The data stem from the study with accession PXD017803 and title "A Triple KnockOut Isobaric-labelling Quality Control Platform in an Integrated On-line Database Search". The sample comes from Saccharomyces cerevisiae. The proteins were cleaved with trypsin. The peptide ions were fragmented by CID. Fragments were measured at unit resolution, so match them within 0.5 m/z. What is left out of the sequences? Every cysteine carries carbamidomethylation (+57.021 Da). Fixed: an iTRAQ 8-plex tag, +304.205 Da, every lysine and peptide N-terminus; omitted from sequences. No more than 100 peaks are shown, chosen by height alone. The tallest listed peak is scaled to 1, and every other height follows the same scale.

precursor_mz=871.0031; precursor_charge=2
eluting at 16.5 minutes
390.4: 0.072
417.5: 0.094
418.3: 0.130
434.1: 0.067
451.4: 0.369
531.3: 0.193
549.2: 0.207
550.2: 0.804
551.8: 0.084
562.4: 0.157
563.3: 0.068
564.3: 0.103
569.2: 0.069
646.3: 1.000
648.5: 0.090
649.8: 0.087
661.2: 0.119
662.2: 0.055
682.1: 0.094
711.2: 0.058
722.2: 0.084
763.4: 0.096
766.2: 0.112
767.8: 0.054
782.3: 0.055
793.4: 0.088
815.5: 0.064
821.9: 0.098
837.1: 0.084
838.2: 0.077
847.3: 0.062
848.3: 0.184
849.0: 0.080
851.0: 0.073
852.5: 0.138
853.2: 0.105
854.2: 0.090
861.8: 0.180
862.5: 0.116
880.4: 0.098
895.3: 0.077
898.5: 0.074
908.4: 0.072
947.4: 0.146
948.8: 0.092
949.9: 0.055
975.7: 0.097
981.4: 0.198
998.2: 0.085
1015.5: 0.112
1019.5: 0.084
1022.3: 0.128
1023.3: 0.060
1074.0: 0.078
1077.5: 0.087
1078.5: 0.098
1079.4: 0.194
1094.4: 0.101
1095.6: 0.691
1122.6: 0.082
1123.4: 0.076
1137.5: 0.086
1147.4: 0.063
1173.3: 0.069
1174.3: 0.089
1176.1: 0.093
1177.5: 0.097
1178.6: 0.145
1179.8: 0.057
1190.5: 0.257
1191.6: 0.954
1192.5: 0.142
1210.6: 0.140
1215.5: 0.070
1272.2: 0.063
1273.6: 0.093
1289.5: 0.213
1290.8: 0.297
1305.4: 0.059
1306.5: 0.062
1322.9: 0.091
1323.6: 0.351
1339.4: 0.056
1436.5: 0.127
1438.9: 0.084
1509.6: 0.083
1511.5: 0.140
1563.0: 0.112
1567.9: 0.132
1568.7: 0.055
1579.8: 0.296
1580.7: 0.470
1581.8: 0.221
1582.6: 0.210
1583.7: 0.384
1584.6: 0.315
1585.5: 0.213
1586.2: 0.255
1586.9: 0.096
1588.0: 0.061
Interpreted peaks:
y1 +K	451.4
y2 +V	550.2
y5 +NTD	880.4
y6 +T	981.4
y7 +N	1095.6
y8 +D	1210.6
y9 +L	1323.6
b1 +L	418.3
b2 +L	531.3
b3 +D	646.3
b6 +NTN	975.7
b8 +TD	1191.6
y1-17	434.1
y7-18	1077.5
y7-17	1078.5
y9-17	1306.5
b9-17	1273.6
a1	390.4
b8 M+1	1192.5
Candidates:
1. LLDNTNTDVK (99%)
Mods: only the fixed ones | Calculated monoisotopic mass: 1739.9879 Da | Precursor error: +2.2 ppm | Bond coverage: 8 of 9 | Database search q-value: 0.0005 | Protein match: Enhancer of translation termination 1 (ETT1, Q08421) | Position in protein: 278-287 | Organism: Saccharomyces cerevisiae | Order not shown by the fragments: T7-D8